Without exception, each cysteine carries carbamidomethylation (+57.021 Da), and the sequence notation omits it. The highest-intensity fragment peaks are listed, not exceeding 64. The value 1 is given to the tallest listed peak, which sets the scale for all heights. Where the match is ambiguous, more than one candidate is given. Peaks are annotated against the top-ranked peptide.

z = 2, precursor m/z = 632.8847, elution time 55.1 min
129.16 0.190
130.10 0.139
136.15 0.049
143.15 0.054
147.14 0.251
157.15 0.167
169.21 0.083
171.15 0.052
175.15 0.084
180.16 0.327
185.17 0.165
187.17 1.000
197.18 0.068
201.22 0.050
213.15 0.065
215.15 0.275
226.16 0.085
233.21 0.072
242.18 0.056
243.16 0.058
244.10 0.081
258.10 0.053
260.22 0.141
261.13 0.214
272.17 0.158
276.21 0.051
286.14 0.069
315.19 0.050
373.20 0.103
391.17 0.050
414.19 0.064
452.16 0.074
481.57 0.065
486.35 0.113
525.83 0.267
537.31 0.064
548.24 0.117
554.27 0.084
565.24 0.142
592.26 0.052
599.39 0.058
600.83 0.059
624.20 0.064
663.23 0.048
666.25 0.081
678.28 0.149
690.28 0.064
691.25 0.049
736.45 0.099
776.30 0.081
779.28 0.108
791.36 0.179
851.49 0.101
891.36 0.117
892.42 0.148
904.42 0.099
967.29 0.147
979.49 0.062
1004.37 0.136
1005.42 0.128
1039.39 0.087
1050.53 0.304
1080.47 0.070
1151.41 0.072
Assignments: 187.17 = a2 | 1050.53 = y9 | 215.15 = b2 | 525.83 = y9^2 | 147.14 = y1 | 129.16 = y1-H2O | 892.42 = b8 | 260.22 = y2 | 486.35 = y4 | 779.28 = b7 | 373.20 = y3 | 851.49 = y7 | 736.45 = y6 | 666.25 = b6 | 286.14 = b3 | 197.18 = b2-H2O | 414.19 = b4 | 979.49 = y8 | 243.16 = y2-NH3 | 599.39 = y5 | 242.18 = y2-H2O | 258.10 = a3
Potential peptides:
  TIAQDHIILLK (99%)
PTMs: none
Molecular formula: C58H101N15O16
Calculated monoisotopic mass: 1263.7551 Da
Share of listed intensity explained: 47%
Cleavages seen: 9 of 10
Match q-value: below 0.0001
Measured neutral mass: 1263.755 Da

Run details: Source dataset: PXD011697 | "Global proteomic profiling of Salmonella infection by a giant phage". This sample is of Salmonella phage SPN3US origin. The sample: material: cells; medium: M9CA medium with glucose. Protein digestion was performed with trypsin. Acquisition was done on Orbitrap Fusion Lumos. Fragment tolerance: 0.5 m/z.